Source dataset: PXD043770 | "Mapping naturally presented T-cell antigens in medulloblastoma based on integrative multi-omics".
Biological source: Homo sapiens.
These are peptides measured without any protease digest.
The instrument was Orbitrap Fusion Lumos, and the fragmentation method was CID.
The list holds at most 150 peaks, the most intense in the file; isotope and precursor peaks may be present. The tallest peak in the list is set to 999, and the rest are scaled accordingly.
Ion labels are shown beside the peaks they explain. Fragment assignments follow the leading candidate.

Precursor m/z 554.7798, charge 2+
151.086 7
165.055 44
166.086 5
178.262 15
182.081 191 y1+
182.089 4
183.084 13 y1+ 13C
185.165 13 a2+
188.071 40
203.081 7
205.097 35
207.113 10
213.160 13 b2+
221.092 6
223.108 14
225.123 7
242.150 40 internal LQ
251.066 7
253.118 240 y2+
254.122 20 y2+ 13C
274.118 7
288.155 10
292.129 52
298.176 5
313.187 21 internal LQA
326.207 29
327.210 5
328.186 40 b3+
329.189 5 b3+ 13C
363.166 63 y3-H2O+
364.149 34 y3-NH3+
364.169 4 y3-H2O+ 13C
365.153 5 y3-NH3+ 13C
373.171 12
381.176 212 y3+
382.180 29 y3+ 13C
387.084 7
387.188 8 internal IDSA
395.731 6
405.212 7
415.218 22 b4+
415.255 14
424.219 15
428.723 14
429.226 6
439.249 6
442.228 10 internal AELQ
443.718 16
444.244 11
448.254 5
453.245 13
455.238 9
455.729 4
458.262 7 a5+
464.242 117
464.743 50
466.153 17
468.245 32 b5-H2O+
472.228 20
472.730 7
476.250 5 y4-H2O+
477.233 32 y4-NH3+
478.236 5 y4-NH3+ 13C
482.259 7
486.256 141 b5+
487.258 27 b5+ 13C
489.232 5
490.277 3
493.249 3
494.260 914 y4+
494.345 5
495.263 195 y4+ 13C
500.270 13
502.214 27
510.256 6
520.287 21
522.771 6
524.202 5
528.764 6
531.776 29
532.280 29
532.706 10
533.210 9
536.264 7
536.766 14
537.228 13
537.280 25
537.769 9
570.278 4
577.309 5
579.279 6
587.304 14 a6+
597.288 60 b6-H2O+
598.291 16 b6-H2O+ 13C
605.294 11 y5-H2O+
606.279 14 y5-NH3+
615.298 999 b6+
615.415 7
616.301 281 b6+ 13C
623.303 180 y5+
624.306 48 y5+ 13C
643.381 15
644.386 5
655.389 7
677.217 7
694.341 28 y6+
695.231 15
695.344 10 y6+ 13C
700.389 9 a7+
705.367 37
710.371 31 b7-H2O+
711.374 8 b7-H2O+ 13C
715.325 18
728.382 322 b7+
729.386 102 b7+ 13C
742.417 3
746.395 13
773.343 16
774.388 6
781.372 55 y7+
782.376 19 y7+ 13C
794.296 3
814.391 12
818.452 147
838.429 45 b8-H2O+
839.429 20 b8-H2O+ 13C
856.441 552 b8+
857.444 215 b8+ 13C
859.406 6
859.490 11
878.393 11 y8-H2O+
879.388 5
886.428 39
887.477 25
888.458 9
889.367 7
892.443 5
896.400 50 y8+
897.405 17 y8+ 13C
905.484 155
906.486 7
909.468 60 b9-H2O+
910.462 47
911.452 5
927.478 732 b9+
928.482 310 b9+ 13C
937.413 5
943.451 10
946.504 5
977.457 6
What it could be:
1. VIDSAELQAY, confident, 99%
Mods: none
Calculated mass: 1107.5448 Da
Cleavages seen: 8 of 9
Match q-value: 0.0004
Organism: Homo sapiens